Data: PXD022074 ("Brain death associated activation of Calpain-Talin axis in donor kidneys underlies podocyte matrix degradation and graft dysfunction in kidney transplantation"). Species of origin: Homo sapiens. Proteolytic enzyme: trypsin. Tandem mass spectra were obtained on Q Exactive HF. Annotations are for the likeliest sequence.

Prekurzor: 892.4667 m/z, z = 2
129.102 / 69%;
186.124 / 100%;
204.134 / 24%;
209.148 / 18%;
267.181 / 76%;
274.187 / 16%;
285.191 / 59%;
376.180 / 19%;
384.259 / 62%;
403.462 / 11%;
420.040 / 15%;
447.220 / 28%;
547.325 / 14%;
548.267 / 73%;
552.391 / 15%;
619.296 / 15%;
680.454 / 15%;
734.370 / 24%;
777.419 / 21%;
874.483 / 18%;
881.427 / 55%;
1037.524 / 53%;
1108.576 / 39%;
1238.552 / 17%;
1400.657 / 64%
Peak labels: 204.134 (y2); 376.180 (y4); 447.220 (y5); 548.267 (y6); 734.370 (y8); 881.427 (y9); 1037.524 (y11); 1108.576 (y12); 619.296 (y13++); 1400.657 (y14); 186.124 (b2); 285.191 (b3); 384.259 (b4); 547.325 (b5); 129.102 (y1-H2O); 267.181 (b3-H2O)
Peptide: GKVVYEAGVFSVTAGDGK
Probability: 0.99
Lower-ranked matches: none close
Intensity explained: 84% | Backbone bonds with an ion: 12 of 17 | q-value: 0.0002 | Protein: Dihydropyrimidinase (DPYS, Q14117) | Residues: 444-461 | Taxon: Homo sapiens | Neutral mass: 1782.919 Da